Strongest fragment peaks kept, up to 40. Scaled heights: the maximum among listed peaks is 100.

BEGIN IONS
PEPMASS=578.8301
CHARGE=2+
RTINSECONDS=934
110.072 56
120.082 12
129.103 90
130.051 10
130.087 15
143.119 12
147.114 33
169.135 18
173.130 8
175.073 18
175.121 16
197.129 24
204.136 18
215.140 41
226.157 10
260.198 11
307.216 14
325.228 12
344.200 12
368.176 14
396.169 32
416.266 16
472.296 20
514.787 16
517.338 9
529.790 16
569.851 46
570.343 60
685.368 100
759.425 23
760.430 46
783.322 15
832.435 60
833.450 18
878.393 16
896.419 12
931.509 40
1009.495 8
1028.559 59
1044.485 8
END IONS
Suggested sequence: KPVFPGDQLR (prob. 99%)
Mods: none; Molecular formula: C53H85N15O14; Error: +4.8 ppm; Matched intensity: 36%; Bond coverage: 6 of 9; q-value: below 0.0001; Order not fixed by the main ion series: P5-D7, Q8-L9
What each peak is:
m/z 120.082: F immonium
m/z 175.121: y1
m/z 226.157: b2
m/z 307.216: b3-H2O
m/z 325.228: b3
m/z 344.200: internal PVF
m/z 416.266: y3
m/z 472.296: b4
m/z 514.787: y9(2+)
m/z 685.368: y6
m/z 832.435: y7
m/z 931.509: y8
m/z 1028.559: y9

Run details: Species: Acididesulfobacillus acetoxydans. Enzyme: trypsin. Precursors were fragmented using HCD; instrument: Orbitrap Exploris 480.